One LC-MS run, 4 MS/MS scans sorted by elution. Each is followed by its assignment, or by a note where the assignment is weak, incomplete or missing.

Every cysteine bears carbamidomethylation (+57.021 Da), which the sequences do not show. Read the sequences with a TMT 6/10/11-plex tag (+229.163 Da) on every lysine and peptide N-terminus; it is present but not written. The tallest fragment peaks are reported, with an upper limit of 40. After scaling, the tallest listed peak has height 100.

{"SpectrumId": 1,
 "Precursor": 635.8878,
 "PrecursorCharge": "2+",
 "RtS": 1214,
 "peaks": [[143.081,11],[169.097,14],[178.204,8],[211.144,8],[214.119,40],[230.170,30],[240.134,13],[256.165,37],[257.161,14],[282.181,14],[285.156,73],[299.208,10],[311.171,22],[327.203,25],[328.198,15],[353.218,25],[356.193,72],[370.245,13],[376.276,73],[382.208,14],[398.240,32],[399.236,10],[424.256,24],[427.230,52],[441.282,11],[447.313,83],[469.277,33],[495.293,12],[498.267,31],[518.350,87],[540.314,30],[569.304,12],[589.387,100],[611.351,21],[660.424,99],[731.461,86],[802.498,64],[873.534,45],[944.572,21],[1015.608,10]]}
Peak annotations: no assignments
Putative peptide: unidentified

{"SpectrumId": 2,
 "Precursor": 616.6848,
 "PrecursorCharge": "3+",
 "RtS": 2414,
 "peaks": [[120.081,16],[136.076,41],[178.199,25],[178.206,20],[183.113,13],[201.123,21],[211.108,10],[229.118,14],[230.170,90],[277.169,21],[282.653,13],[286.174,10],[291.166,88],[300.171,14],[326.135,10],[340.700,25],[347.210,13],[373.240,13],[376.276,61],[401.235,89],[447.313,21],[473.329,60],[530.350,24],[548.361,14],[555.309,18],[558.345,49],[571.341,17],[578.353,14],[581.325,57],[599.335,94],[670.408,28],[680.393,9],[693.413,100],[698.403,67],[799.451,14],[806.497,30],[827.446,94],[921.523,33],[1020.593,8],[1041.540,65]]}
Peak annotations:
- 230.17: tag ion
- 347.21: y4^2
- 376.28: y1
- 447.31: y2
- 571.34: b4
- 693.41: y4
Putative peptide: GVNAAEVREM(ox)VAK
P(correct): 35%

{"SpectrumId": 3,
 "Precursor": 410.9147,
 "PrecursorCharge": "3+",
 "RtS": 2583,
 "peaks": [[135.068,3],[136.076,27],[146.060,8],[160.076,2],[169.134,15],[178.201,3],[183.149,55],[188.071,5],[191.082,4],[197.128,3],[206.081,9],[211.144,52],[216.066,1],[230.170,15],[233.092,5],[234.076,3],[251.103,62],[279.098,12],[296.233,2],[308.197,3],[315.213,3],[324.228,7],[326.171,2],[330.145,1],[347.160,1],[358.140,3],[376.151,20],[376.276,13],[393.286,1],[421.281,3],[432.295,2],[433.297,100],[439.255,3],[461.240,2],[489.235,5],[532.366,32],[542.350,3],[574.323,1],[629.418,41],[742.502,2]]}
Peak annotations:
- 230.17: tag ion
- 315.21: y4^2
- 376.28: y1
- 433.30: y2
- 532.37: y3
- 629.42: y4
Putative peptide: AGPM(ox)PVGK
P(correct): 55%

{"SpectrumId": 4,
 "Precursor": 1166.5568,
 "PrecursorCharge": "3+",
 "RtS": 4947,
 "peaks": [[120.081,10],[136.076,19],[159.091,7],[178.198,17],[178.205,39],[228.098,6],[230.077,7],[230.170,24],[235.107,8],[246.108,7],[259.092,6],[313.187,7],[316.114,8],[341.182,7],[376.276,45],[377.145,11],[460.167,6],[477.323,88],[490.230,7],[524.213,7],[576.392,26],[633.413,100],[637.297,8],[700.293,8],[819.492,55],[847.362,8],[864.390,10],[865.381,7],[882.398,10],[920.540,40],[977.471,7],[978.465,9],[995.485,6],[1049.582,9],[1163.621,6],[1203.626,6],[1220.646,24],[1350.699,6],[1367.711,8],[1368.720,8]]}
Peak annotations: no assignments
Putative peptide: none found

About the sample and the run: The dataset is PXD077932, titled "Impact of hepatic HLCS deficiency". The sample comes from Mus musculus. Sample conditions: run type: fraction series; material: liver; genotype: Hlcs floxed; time: 24 h fasted; tmt mix: eGFP-injected control and iCre-injected Hlcs liver knockout; fraction: 1. Protein cleavage by trypsin. Spectra were acquired by HCD fragmentation; the instrument was Orbitrap Fusion Lumos.